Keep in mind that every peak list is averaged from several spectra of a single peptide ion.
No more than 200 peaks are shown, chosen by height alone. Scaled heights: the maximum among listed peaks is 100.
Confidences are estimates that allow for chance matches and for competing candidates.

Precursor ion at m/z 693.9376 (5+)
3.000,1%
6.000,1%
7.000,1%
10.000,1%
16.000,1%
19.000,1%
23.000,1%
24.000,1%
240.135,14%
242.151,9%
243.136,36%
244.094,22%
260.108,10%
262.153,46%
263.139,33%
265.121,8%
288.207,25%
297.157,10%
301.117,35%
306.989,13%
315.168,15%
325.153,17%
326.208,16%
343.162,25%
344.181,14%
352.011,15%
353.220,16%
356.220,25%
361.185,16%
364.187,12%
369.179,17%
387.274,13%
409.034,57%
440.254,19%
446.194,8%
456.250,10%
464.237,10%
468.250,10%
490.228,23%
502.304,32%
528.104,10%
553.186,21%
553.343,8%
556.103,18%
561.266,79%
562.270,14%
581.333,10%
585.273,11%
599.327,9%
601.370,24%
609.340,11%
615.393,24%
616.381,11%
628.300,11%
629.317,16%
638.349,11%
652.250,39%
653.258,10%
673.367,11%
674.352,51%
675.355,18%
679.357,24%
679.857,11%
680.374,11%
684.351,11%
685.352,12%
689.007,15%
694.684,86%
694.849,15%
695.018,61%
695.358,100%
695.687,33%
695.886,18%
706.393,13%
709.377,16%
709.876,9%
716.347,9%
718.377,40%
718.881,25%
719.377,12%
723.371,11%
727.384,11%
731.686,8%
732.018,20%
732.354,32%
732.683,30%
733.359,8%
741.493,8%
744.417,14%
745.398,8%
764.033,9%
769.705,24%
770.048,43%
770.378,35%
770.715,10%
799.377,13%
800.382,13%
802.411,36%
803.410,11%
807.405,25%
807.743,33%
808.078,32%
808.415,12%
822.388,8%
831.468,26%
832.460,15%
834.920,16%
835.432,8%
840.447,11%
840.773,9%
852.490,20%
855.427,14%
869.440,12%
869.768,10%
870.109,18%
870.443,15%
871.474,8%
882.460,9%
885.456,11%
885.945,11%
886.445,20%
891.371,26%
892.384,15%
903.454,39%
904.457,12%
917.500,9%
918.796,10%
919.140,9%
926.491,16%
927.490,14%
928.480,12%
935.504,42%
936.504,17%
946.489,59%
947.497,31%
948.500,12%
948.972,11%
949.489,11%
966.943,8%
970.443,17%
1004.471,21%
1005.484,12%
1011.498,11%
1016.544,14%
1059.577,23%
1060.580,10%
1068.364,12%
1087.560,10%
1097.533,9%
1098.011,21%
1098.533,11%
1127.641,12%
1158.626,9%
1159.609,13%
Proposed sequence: E[-18.0106]NVM[+15.9949]QLFSVLLGDN[+0.9840]HGLDIDTLDKDVAHDSR
Match probability: 90%
Other possibilities: n/a
Theoretical neutral mass: 3464.6518 Da | Matched intensity: 20% | Cleavages seen: 13 of 30 | Residues whose order the peaks leave open: E1-V3, M4-F7, G12-D13, N14-H15, G16-D23, A27-D29, S30-R31
Marked peaks: y2 (262.153), a3 (297.157), b3 (325.153), y8²⁺ (464.237), y5 (585.273), y6 (684.351), y20³⁺ (732.018), y20³⁺ iso1 (732.354), y20³⁺ iso2 (732.683), y21³⁺ (769.705), y21³⁺ iso1 (770.048), y21³⁺ iso2 (770.378), y21³⁺ iso3 (770.715), y7 (799.377), y7 iso1 (800.382), y22³⁺ (807.405), y22³⁺ iso1 (807.743), y22³⁺ iso2 (808.078), y22³⁺ iso3 (808.415), y23³⁺ (840.447), y23³⁺ iso1 (840.773), y24³⁺ (869.440), y24³⁺ iso1 (869.768), y24³⁺ iso2 (870.109), y24³⁺ iso3 (870.443), y16²⁺ (885.456), y16²⁺ iso1 (885.945), y16²⁺ iso2 (886.445), y18²⁺ (1011.498), y20²⁺ (1097.533), b10 (1159.609)

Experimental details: The sample was sourced from Escherichia coli. Precursors were fragmented using HCD.